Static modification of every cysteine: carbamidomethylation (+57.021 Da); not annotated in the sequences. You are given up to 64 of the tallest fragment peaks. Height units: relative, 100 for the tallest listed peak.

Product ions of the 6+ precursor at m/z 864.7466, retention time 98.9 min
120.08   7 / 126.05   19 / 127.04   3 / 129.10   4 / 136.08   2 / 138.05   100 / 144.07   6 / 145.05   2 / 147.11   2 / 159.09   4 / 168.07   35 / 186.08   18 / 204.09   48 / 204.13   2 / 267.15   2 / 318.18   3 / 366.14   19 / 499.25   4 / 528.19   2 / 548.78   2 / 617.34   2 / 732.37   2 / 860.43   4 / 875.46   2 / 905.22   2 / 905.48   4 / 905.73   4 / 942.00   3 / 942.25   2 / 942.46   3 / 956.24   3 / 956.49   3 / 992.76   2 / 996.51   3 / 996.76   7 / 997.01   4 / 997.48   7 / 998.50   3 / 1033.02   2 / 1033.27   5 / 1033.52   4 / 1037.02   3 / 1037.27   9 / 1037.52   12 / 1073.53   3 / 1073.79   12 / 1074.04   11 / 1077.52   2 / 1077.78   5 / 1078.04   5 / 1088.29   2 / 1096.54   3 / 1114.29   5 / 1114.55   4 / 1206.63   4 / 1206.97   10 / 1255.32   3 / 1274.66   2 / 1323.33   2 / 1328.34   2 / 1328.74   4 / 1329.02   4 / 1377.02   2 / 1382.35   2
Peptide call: TKPREEQFN[Glycan:HexNAc4Hex5Fuc1]STFRVVSVLTVVHQDWLNGK
Reliability: 90%
Molecular formula: C221H352N48O94
Calculated monoisotopic mass: 5182.4239 Da
Error: +2.3 ppm
Share of listed intensity explained: 74%
Bonds covered: 8 of 28
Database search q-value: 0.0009
Protein: Immunoglobulin heavy constant gamma 2 (IGHG2, P01859)
Peak annotations: Imm-F (120.08); y1-H2O+ (129.10); HexNAc fragment (138.05); HexNAc fragment (144.07); y1+ (147.11); Imm-W (159.09); HexNAc-2H2O (168.07); HexNAc-H2O (186.08); HexNAc (204.09); y2+ (204.13); y3+ (318.18); HexHexNAc (366.14); y8++ (499.25); Hex2HexNAc (528.19); y9++ (548.78); y5+ (617.34); y6+ (732.37); y7+ (860.43); Y1++++ (905.22); Y1++++ isotope (905.48); Y1++++ 2nd isotope (905.73); Y3++++ (996.51); Y3++++ isotope (996.76); Y3++++ 2nd isotope (997.01); y8+ (997.48); b8-H2O+ (998.50); Y4++++ (1037.02); Y4++++ isotope (1037.27); Y4++++ 2nd isotope (1037.52); Y1+++ (1206.63); Y1+++ isotope (1206.97); Y1+Fuc+++ (1255.32); Y3+++ (1328.34); Y4+++ (1382.35)

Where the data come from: Sample origin: Homo sapiens. Sample conditions: material: L-PRF conditioned medium; extract: conditioned medium, 3 kDa ultrafiltration. Digestion protease: trypsin. Measured on LTQ Orbitrap Elite (HCD).